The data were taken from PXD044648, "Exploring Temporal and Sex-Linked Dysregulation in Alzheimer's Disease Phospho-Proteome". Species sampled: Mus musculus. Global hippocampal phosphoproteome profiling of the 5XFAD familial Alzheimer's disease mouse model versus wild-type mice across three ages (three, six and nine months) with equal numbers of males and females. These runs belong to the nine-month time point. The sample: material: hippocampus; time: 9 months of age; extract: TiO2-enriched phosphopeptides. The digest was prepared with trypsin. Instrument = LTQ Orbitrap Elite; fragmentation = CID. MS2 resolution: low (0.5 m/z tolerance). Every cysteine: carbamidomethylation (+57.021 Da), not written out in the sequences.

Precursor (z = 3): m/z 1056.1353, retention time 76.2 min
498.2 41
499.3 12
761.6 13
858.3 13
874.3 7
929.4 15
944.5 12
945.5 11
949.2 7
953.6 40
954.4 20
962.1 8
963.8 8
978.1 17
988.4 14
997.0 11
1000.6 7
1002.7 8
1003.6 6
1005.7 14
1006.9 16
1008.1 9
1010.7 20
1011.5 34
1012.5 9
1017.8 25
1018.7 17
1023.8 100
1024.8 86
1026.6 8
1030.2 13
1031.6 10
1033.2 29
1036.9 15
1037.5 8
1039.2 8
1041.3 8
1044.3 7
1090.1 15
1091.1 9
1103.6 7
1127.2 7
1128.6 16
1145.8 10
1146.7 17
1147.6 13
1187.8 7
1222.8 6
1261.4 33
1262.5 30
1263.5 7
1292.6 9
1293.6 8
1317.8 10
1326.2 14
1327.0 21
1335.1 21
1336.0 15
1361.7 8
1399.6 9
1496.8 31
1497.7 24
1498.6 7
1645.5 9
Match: WALSTEDANASDPSAEGTAS[Phospho]PESDAQPLIR (about even) / WALSTEDANASDPSAEGTASPES[Phospho]DAQPLIR (less likely)
Precursor neutral mass: 3165.384 Da
Fragment matches under the best match:
498.2 41 y4
499.3 12 y4 13C
761.6 13 y14 2+
858.3 13 none
874.3 7 b8
929.4 15 none
944.5 12 y18-H2O 2+
945.5 11 none
949.2 7 none
953.6 40 y18 2+
954.4 20 none
962.1 8 y19-H3PO4 2+
963.8 8 none
978.1 17 none
988.4 14 b9
997.0 11 none
1000.6 7 none
1002.7 8 none
1003.6 6 none
1005.7 14 y20-H3PO4 2+
1006.9 16 none
1008.1 9 none
1010.7 20 none
1011.5 34 none
1012.5 9 none
1017.8 25 none
1018.7 17 none
1023.8 100 precursor-H3PO4 3+
1024.8 86 none
1026.6 8 none
1030.2 13 none
1031.6 10 none
1033.2 29 none
1036.9 15 none
1037.5 8 none
1039.2 8 none
1041.3 8 b10-H2O or y21-H3PO4 2+
1044.3 7 none
1090.1 15 y21 2+
1091.1 9 none
1103.6 7 none
1127.2 7 none
1128.6 16 none
1145.8 10 none
1146.7 17 none
1147.6 13 none
1187.8 7 none
1222.8 6 none
1261.4 33 b12
1262.5 30 b12 13C
1263.5 7 none
1292.6 9 y11
1293.6 8 y11 13C
1317.8 10 none
1326.2 14 b26-H2O 2+
1327.0 21 none
1335.1 21 b26 2+
1336.0 15 none
1361.7 8 none
1399.6 9 none
1496.8 31 b29 2+
1497.7 24 none
1498.6 7 none
1645.5 9 b16